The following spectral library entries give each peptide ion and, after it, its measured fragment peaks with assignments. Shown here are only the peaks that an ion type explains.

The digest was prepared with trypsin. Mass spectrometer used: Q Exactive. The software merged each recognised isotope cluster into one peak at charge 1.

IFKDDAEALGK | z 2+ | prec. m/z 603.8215
• 84.045, 115 (imm E-H2O)
• 84.081, 434 (imm K-NH3)
• 86.097, 825 (imm L/I)
• 102.055, 74 (imm E)
• 120.081, 442 (imm F)
• 129.102, 999 (y1-H2O)
• 130.087, 115 (y1-NH3)
• 147.113, 185 (y1)
• 173.092, 53 (int. AE-CO)
• 186.124, 58 (y2-H2O)
• 201.087, 50 (int. AE)
• 204.134, 236 (y2)
• 233.165, 387 (a2)
• 244.129, 62 (int. KD)
• 261.157, 91 (b2)
• 276.170, 135 (int. FK)
• 317.219, 122 (y3)
• 387.151, 42 (int. DAEA)
• 388.255, 114 (y4)
• 517.297, 45 (y5)
• 588.336, 122 (y6)
• 703.361, 142 (y7)
• 800.377, 46 (y8-H2O)
• 818.389, 549 (y8)
• 890.425, 72 (b8)
• 929.456, 57 (y9-NH3)
• 946.485, 664 (y9)
• 1093.550, 206 (y10)
Estimated confidence: high, 99%

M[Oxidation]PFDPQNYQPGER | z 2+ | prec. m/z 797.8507
• 120.081, 68 (imm F)
• 136.076, 52 (imm Y)
• 158.093, 20 (y1-NH3)
• 175.119, 131 (y1)
• 181.097, 138 (b2-CH4SO)
• 198.123, 21 (int. PQ-CO)
• 217.100, 21 (a2)
• 226.118, 81 (int. PQ)
• 245.096, 130 (b2)
• 278.114, 21 (int. NY)
• 284.125, 18 (int. PGE)
• 328.166, 53 (b3-CH4SO)
• 340.160, 43 (int. PQN)
• 360.155, 72 (int. PFD)
• 392.163, 66 (b3)
• 441.208, 45 (y4-NH3)
• 443.192, 195 (b4-CH4SO)
• 458.236, 390 (y4)
• 489.180, 26 (b4-H2O)
• 503.227, 21 (int. PQNY)
• 507.191, 85 (b4)
• 536.244, 18 (y9-NH3++)
• 586.295, 67 (y5)
• 631.285, 21 (int. PQNYQ)
• 732.304, 19 (b6)
• 749.356, 103 (y6)
• 765.854, 28 (precursor-CH4SO++)
• 863.400, 188 (y7)
• 974.433, 25 (y8-NH3)
• 991.456, 30 (y8)
• 1071.484, 65 (y9-NH3)
• 1088.511, 999 (y9)
• 1203.539, 171 (y10)
• 1350.610, 70 (y11)
• 1447.657, 31 (y12)
Estimated confidence: high, 99%

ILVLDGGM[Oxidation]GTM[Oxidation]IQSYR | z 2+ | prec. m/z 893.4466
• 136.076, 32 (imm Y)
• 175.119, 97 (y1)
• 185.165, 125 (int. LV-CO)
• 199.181, 429 (a2)
• 213.160, 92 (int. LV)
• 227.175, 999 (b2)
• 230.077, 22 (int. DGG)
• 326.244, 482 (b3)
• 328.186, 22 (int. VLD)
• 338.182, 72 (y2)
• 377.113, 22 (int. DGGM[Oxidation])
• 425.214, 213 (y3)
• 553.272, 168 (y4)
• 666.360, 95 (y5)
• 749.393, 26 (y6-CH4SO)
• 813.391, 90 (y6)
• 907.463, 111 (y8-CH4SO)
• 914.441, 28 (y7)
• 971.464, 214 (y8)
• 1054.501, 58 (y9-CH4SO)
• 1111.520, 104 (y10-CH4SO)
• 1168.541, 179 (y11-CH4SO)
• 1175.515, 69 (y10)
• 1232.539, 125 (y11)
• 1283.569, 590 (y12-CH4SO)
• 1329.550, 30 (y12-H2O)
• 1347.569, 296 (y12)
• 1396.654, 267 (y13-CH4SO)
• 1460.648, 210 (y13)
• 1495.722, 54 (y14-CH4SO)
• 1559.723, 44 (y14)
Estimated confidence: high, 99%

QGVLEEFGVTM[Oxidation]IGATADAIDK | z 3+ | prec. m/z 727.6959
• 183.113, 35 (int. VT-H2O)
• 186.087, 58 (b2)
• 201.123, 55 (int. VT)
• 215.139, 43 (int. LE-CO)
• 231.080, 65 (int. TM[Oxidation]-H2O)
• 243.134, 106 (int. LE)
• 249.090, 111 (int. TM[Oxidation])
• 258.107, 46 (int. ADA)
• 262.140, 174 (y2)
• 268.129, 57 (b3-NH3)
• 285.156, 164 (b3)
• 359.155, 45 (int. ATAD)
• 372.176, 44 (int. LEE)
• 375.224, 96 (y3)
• 381.212, 67 (b4-NH3)
• 446.261, 165 (y4)
• 510.252, 79 (b5-NH3)
• 527.284, 60 (b5)
• 561.288, 109 (y5)
• 632.326, 135 (y6)
• 638.315, 37 (b6-H2O)
• 639.299, 58 (b6-NH3)
• 656.324, 96 (b6)
• 733.373, 201 (y7)
• 785.377, 62 (b7-H2O)
• 803.391, 42 (b7)
• 804.409, 207 (y8)
• 842.404, 74 (b8-H2O)
• 843.413, 111 (y9-H2O)
• 860.414, 121 (b8)
• 861.431, 999 (y9)
• 931.486, 38 (a9)
• 941.468, 60 (b9-H2O)
• 959.483, 106 (b9)
• 974.516, 330 (y10)
• 1042.520, 307 (b10-H2O)
• 1057.550, 66 (y11-CH4SO)
• 1060.532, 50 (b10)
• 1121.551, 49 (y11)
• 1158.603, 56 (y12-CH4SO)
• 1189.556, 50 (b11-H2O)
• 1222.597, 48 (y12)
Estimated confidence: high, 99%